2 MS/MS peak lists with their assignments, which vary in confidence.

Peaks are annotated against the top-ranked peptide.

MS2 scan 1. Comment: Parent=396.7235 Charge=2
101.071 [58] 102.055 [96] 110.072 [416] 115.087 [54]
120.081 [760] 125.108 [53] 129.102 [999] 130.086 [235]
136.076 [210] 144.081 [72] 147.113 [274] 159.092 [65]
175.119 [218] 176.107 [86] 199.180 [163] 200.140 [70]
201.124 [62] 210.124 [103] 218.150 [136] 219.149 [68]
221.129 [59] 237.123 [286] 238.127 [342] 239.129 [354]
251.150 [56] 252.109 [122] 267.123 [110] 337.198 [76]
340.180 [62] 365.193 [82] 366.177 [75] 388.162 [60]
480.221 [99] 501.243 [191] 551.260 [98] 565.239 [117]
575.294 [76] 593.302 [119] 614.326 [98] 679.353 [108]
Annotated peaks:
- 147.11: y(1)+
- 218.15: y(2)+
- 593.30: y(5)+
- 200.14: b(2)+
- 575.29: b(5)+
- 129.10: y(1)-H2O+
- 130.09: y(1)-NH3+
- 201.12: y(2)-NH3+
Candidate: KAKC(cam)SAK (0.80)

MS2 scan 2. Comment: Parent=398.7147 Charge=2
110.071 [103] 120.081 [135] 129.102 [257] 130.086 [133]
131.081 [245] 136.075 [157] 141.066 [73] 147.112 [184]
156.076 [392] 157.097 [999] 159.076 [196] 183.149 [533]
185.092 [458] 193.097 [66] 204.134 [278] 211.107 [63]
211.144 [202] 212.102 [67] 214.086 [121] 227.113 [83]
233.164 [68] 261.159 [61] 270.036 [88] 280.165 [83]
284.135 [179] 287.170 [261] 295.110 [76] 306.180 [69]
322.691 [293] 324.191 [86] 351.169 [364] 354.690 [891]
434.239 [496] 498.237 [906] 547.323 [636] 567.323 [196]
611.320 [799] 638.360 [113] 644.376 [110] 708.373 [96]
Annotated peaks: no assignments
Candidate: no reliable match

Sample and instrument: Protease used: trypsin. Mass spectrometer used: Q Exactive HF-X.